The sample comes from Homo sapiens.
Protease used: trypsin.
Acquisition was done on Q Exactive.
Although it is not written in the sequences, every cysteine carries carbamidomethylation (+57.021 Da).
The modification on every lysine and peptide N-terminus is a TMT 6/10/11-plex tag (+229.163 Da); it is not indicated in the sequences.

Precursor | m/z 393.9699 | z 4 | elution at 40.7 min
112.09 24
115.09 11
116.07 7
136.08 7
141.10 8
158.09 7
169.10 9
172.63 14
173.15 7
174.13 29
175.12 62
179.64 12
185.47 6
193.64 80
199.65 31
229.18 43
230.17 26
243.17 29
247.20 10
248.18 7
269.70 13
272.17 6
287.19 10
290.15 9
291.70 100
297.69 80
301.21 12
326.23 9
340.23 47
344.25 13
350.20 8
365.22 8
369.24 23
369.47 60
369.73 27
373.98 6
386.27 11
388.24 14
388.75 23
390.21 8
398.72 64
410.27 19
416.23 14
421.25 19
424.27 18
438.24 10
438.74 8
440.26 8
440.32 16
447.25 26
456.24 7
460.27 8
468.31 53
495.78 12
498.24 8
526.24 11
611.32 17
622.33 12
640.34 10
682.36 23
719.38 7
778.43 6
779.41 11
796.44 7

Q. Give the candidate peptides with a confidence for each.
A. RVPPPALS[Phospho]RDR
Match confidence: 0.99
Other possibilities: none found

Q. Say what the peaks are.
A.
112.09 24 imm R-NH3
115.09 11 unassigned
116.07 7 unassigned
136.08 7 unassigned
141.10 8 int(PA-CO)
158.09 7 y1-NH3
169.10 9 int(PA)
172.63 14 unassigned
173.15 7 unassigned
174.13 29 unassigned
175.12 62 y1
179.64 12 unassigned
185.47 6 unassigned
193.64 80 b1^2
199.65 31 unassigned
229.18 43 unassigned
230.17 26 intact tag
243.17 29 b2^2
247.20 10 unassigned
248.18 7 unassigned
269.70 13 unassigned
272.17 6 unassigned
287.19 10 unassigned
290.15 9 y2
291.70 100 b3^2
297.69 80 unassigned
301.21 12 unassigned
326.23 9 unassigned
340.23 47 b4^2
344.25 13 unassigned
350.20 8 y6-H3PO4^2
365.22 8 unassigned
369.24 23 unassigned
369.47 60 prec-H3PO4^4
369.73 27 prec-H3PO4^4 isotope
373.98 6 unassigned
386.27 11 b1
388.24 14 unassigned
388.75 23 b5^2
390.21 8 unassigned
398.72 64 y7-H3PO4^2
410.27 19 unassigned
416.23 14 unassigned
421.25 19 unassigned
424.27 18 b6^2
438.24 10 unassigned
438.74 8 unassigned
440.26 8 unassigned
440.32 16 unassigned
447.25 26 y8-H3PO4^2
456.24 7 unassigned
460.27 8 unassigned
468.31 53 b2-NH3
495.78 12 y9-H3PO4^2
498.24 8 unassigned
526.24 11 unassigned
611.32 17 unassigned
622.33 12 unassigned
640.34 10 unassigned
682.36 23 unassigned
719.38 7 unassigned
778.43 6 unassigned
779.41 11 unassigned
796.44 7 y7-H3PO4